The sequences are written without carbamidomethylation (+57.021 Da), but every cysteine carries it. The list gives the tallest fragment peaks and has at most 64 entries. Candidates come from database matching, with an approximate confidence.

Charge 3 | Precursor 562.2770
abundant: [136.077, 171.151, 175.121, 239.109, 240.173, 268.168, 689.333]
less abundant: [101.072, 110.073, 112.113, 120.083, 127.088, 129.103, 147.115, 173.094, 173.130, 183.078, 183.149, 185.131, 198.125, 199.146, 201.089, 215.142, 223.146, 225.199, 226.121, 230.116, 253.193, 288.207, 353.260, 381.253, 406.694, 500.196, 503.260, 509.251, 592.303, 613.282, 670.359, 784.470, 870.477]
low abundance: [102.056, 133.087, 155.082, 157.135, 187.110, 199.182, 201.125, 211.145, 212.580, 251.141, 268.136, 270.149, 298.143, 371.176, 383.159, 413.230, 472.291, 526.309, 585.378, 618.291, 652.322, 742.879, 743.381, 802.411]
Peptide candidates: {"[+26.0157]-QCANLQAAIADAEQR": 0.40}
Measured neutral mass: 1683.809 Da
Labelled peaks: y(1) 175.12 | y(6) 689.33 | a(1) 127.09 | y(4) 503.26 | b(4) 500.20 | imm Q 101.07 | b(5) 613.28 | b(1) 155.08 | imm E 102.06 | y(5) 618.29 | y(7) 802.41

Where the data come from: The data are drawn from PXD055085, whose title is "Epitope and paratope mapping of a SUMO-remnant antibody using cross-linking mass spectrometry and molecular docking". Sample origin: Oryctolagus sp. 'Rabbit_OD'. Conditions of this sample: material: purified SUMO-remnant antibody; treatment: cross-linked with NQTGG peptide (DSS). The proteins were cleaved with trypsin.